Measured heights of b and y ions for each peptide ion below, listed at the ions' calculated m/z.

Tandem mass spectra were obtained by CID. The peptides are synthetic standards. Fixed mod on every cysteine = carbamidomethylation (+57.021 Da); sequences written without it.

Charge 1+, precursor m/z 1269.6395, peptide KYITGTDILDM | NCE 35
405.250 3 b3
506.297 4 b4
563.319 3 b5
664.366 7 b6
764.349 5 y7
779.393 31 b7
865.397 8 y8
892.477 46 b8
978.481 5 y9
1005.562 58 b9
1120.589 100 b10
1141.545 5 y10

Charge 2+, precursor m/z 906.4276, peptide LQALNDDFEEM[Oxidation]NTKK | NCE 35
275.208 2 y2
313.187 23 b3
376.255 3 y3
426.271 8 b4
490.298 9 y4
540.314 5 b5
637.334 18 y5
655.341 18 b6
693.796 13 y11^2+
750.338 12 y12^2+
766.376 24 y6
770.368 17 b7
785.856 100 y13^2+
833.375 2 b14^2+
849.886 14 y14^2+
895.419 11 y7
917.436 3 b8
1042.487 42 y8
1046.479 6 b9
1157.514 42 y9
1175.521 5 b10
1272.541 30 y10
1322.557 12 b11
1386.584 41 y11
1436.600 6 b12
1499.668 14 y12
1537.647 2 b13
1570.705 22 y13
1665.742 5 b14

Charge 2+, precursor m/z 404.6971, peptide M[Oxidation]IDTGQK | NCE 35
147.113 11 y1
217.124 2 y4^2+
261.127 23 b2
274.637 2 y5^2+
275.171 7 y2
331.179 9 y6^2+
332.193 16 y3
376.154 86 b3
433.241 27 y4
477.201 11 b4
534.223 7 b5
548.267 100 y5
661.352 11 y6
662.281 5 b6

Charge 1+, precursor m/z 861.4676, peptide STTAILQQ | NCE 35
275.135 12 y2
361.172 8 b4
388.219 46 y3
474.256 51 b5
501.303 12 y4
572.340 10 y5
587.340 69 b6
673.388 21 y6
715.398 100 b7

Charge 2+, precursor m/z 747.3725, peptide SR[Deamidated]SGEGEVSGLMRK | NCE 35
245.124 3 b2
303.214 5 y2
332.156 5 b3
352.646 2 b7^2+
434.254 10 y3
445.696 2 b9^2+
460.255 6 y8^2+
474.207 1 b10^2+
488.766 6 y9^2+
518.221 5 b5
547.338 9 y4
553.287 4 y10^2+
575.242 2 b6
581.798 11 y11^2+
596.269 2 b12^2+
604.360 13 y5
625.314 100 y12^2+
674.320 3 b13^2+
691.392 37 y6
704.285 68 b7
790.460 23 y7
803.353 3 b8
890.385 1 b9
919.503 7 y8
947.406 3 b10
976.524 43 y9
1060.491 4 b11
1105.567 5 y10
1162.589 20 y11
1191.531 4 b12
1249.620 61 y12
1347.632 5 b13

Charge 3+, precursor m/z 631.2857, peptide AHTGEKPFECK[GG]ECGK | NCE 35
204.134 1 y2
209.103 32 b2
248.611 19 b5^2+
310.151 7 b3
364.165 9 y3
434.719 1 b8^2+
448.192 2 y6^2+
493.208 4 y4
496.215 2 b5
579.256 1 b10^2+
586.247 1 y8^2+
624.310 2 b6
634.774 2 y9^2+
698.821 9 y10^2+
700.325 4 b11^2+
735.345 5 y5
763.342 4 y11^2+
764.846 5 b12^2+
791.853 62 y12^2+
842.377 100 y13^2+
844.861 3 b13^2+
873.372 11 b14^2+
895.376 7 y6
1024.419 3 y7
1268.540 6 y9

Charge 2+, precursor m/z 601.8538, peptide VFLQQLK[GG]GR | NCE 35
175.119 9 y1
232.140 41 y2
247.144 39 b2
294.185 2 y4^2+
358.214 8 y5^2+
360.228 19 b3
422.243 8 y6^2+
474.278 56 y3
478.785 100 y7^2+
486.287 18 b7^2+
488.287 26 b4
514.798 19 b8^2+
552.320 36 y8^2+
587.362 65 y4
616.345 16 b5
715.421 84 y5
729.429 28 b6
843.480 54 y6
956.564 38 y7
971.567 40 b7
1028.589 9 b8
1103.632 1 y8

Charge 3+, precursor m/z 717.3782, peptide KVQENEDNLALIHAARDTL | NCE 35
356.229 2 b3
392.209 13 y7^2+
448.751 8 y8^2+
479.217 2 b8^2+
485.272 4 b4
504.278 5 y4
505.293 6 y9^2+
535.759 10 b9^2+
540.812 2 y10^2+
571.278 7 b10^2+
575.315 15 y5
597.354 2 y11^2+
599.315 1 b5
627.820 8 b11^2+
646.352 36 y6
654.375 8 y12^2+
684.362 4 b12^2+
728.357 1 b6
752.891 13 b13^2+
776.410 2 y14^2+
783.411 53 y7
788.410 14 b14^2+
823.928 7 b15^2+
833.431 20 y15^2+
843.384 6 b7
896.495 19 y8
897.953 15 y16^2+
901.979 1 b16^2+
957.427 9 b8
959.492 2 b17^2+
961.982 12 y17^2+
1009.579 14 y9
1011.516 100 y18^2+
1070.511 3 b9
1080.616 5 y10
1141.548 11 b10
1254.632 12 b11
1367.717 6 b12

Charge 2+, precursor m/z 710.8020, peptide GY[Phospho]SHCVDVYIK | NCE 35
260.197 15 y2
301.058 7 b2
388.090 3 b3
423.260 32 y3
450.141 1 b7^2+
499.676 2 b8^2+
517.260 22 y8^2+
522.329 95 y4
525.149 26 b4
560.776 48 y9^2+
581.207 11 b9^2+
637.356 41 y5
682.291 8 y10^2+
685.180 30 b5
736.424 27 y6
784.248 33 b6
896.455 73 y7
899.275 100 b7
998.344 51 b8
1033.514 21 y8
1120.546 7 y9
1161.407 70 b9
1274.491 57 b10

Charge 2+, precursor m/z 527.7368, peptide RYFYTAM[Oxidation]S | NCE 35
253.085 14 y2
320.172 2 b2
324.122 6 y3
401.698 7 b6^2+
425.170 8 y4
467.240 37 b3
475.215 100 b7^2+
588.233 5 y5
630.303 12 b4
731.351 11 b5
735.302 3 y6
802.388 36 b6
949.424 8 b7

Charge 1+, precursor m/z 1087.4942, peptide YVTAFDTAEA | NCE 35
435.224 5 b4
506.209 3 y5
582.292 4 b5
653.278 6 y6
697.319 10 b6
724.315 2 y7
798.367 18 b7
825.362 9 y8
869.404 49 b8
998.447 100 b9

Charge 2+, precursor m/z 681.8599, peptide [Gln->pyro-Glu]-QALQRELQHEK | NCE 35
276.155 5 y2
296.160 1 b3
411.727 1 b7^2+
413.214 14 y3
424.219 2 b4
470.254 1 y7^2+
534.283 2 y8^2+
541.273 3 y4
544.286 42 b9^2+
580.320 6 b5
590.825 3 y9^2+
608.807 100 b10^2+
654.357 7 y5
709.363 13 b6
783.400 3 y6
822.447 20 b7
939.501 2 y7
950.505 76 b8
1087.564 27 b9
1216.607 5 b10